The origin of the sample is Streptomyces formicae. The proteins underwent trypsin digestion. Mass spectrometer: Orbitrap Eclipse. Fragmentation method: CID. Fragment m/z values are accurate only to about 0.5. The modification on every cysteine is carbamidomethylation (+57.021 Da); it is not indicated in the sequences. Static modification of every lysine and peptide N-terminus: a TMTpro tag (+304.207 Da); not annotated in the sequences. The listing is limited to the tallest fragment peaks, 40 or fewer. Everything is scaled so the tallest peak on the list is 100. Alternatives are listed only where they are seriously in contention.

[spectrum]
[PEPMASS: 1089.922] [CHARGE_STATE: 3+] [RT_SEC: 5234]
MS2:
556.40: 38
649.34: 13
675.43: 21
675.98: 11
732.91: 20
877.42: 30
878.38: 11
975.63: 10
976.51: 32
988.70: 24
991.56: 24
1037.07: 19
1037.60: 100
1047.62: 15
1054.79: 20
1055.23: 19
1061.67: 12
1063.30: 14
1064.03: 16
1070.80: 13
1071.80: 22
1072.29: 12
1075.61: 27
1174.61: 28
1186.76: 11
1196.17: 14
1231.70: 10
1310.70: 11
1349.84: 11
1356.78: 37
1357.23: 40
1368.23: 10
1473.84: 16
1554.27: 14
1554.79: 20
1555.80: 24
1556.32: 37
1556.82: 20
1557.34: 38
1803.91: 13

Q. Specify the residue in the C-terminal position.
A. Arginine (R)

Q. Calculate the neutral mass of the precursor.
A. Taking the proton mass 1.00728 off the m/z and then multiplying by 3 gives 3266.744 Da.

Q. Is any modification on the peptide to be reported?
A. No, there is none to report.

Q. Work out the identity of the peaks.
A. 556.40 y5, 988.70 y6 +K, 1186.76 y8 +VV, 1349.84 y9 +Y, 675.43 y9++, 732.91 y10++ +D, 1196.17 y20++, 1310.70 y22++ +ID, 1368.23 y23++ +D, 649.34 b3 +NDD, 877.42 b5 +ID, 976.51 b6 +V, 1075.61 b7 +V, 1174.61 b8 +V, 1231.70 b9 +G, 1473.84 b11 +LE, 1803.91 b15, 1356.78 b20++, 1070.80 y7-NH3, 1047.62 y17++ or a7, 878.38 b5 13C

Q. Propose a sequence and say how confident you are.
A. {"NDDIDVVVGLESGADDYVVKPVQGR": "99%"}

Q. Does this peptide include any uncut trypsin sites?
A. The peptide contains none.